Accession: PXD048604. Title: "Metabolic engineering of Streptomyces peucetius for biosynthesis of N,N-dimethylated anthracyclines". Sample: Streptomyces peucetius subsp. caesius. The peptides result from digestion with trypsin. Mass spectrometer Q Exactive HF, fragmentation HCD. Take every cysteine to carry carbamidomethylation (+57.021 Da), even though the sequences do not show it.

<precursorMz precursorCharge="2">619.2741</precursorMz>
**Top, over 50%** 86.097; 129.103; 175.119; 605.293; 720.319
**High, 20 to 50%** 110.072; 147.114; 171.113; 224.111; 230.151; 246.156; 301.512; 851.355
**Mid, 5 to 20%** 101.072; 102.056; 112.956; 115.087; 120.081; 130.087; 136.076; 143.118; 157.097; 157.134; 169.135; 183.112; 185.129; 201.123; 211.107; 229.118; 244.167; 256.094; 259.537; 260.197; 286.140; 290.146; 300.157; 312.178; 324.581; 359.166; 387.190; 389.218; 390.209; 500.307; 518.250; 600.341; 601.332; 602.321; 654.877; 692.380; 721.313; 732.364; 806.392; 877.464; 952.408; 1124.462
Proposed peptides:
#1 LGDTMDSEVDR, probability 99%
Molecular formula: C48H80N14O22S
Share of listed intensity explained: 48%
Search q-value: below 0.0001
Species: Streptomyces peucetius
Measured neutral mass: 1236.534 Da
Matched peaks:
* 175.119 = y1
* 290.146 = y2
* 389.218 = y3
* 518.250 = y4
* 605.293 = y5
* 720.319 = y6
* 851.355 = y7
* 952.408 = y8
* 1124.462 = y10
* 171.113 = b2
* 286.140 = b3
* 387.190 = b4
* 143.118 = a2
* 201.123 = int(EV-CO)
* 211.107 = int(EV-H2O)
* 229.118 = int(EV)
* 86.097 = imm L/I
* 102.056 = imm E